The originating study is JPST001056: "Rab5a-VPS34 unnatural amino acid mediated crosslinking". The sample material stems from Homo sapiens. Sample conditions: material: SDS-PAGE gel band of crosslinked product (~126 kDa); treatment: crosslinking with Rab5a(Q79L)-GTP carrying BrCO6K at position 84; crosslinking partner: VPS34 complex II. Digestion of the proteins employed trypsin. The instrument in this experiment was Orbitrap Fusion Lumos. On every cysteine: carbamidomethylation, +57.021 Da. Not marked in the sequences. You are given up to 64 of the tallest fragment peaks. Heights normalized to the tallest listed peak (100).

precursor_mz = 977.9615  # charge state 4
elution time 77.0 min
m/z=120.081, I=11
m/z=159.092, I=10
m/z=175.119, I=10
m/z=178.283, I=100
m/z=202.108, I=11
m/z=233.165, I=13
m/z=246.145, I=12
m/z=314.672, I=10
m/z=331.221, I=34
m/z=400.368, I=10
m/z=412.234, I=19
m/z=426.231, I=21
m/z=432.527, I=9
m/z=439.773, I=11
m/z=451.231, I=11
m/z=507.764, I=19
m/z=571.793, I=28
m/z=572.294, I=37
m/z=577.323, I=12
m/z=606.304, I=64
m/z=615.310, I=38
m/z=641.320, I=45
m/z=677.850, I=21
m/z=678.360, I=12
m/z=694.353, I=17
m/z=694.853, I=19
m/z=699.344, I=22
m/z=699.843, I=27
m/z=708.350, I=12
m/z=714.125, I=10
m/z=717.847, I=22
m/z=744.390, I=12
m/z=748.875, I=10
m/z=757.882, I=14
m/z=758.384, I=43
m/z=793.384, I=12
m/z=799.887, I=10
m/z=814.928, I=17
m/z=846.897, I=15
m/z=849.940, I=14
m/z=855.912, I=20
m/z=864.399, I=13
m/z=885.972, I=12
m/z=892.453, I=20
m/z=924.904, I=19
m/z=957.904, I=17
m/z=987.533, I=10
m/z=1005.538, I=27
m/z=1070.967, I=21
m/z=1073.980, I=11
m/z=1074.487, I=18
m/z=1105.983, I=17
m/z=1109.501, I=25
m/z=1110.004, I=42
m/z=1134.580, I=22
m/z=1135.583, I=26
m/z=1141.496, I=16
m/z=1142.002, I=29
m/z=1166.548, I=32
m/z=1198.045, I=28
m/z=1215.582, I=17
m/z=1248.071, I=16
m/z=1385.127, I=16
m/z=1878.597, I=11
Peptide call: RLSM[Oxidation]HPLYQSWVIAAVQGNNEVSM[Oxidation]WDMETGDRR
Estimated probability: 0.80
Not ruled out: RLSM[Oxidation]HPLYQSWVIAAVQGNNEVSMWDM[Oxidation]ETGDRR (prob. 0.05)
Too few site-determining ions to place the modification firmly.
Neutral mass: 3907.817 Da
Peak assignments (best match): 606.304 is b10-H2O++; 641.320 is b5; 1110.004 is y20-CH4SO++ 13C; 615.310 is b10++; 572.294 is b9++ 13C; 331.221 is y2; 1142.002 is y20++ 13C; 571.793 is b9++; 1198.045 is y21++; 699.843 is b11-NH3++; 1109.501 is y20-CH4SO++; 699.344 is b11-H2O++; 426.231 is b7++; 507.764 is b8++; 1074.487 is y19-CH4SO++ 13C; 1105.983 is y19++; 1141.496 is y20++; 757.882 is b12++; 849.940 is b14++; 864.399 is y7; 708.350 is b11++; 577.323 is b5-CH4SO; 1073.980 is y19-CH4SO++; 202.108 is y5+++; 159.092 is imm. W; 175.119 is y1; 748.875 is b12-H2O++